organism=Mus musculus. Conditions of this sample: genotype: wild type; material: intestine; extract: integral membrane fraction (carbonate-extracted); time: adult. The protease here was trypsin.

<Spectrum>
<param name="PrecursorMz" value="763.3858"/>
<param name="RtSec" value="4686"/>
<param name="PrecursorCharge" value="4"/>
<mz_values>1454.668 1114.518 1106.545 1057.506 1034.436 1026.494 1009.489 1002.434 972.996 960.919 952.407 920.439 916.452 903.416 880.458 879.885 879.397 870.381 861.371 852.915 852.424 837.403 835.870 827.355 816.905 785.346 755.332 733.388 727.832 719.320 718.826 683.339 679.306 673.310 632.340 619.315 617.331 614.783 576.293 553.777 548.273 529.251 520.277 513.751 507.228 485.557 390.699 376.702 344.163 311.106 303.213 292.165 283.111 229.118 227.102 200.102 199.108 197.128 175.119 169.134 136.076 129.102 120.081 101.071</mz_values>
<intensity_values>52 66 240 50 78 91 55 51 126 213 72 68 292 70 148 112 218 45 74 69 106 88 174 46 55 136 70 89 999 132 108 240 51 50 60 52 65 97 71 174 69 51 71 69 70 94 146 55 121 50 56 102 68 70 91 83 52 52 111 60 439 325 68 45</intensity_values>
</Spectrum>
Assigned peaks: immonium Q 101.071, immonium F 120.081, y1 175.119, b2 200.102, y2 303.213, y9 2+ 553.777, y5 632.340, y6 733.388, b14 2+ 816.905, b15 2+ 852.424, y7 880.458, b16 2+ 916.452, b17 2+ 972.996, y8 1009.489, y9 1106.545
Candidate sequences:
#1 AQIQHTNQQC[Carbamidomethyl]GRPLAQLPEFTEAEKR: 0.90
Theoretical neutral mass: 3049.5152 Da | Share of listed intensity explained: 23% | Backbone bonds with an ion: 11 of 25 | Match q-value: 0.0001 | Protein's organism: Mus musculus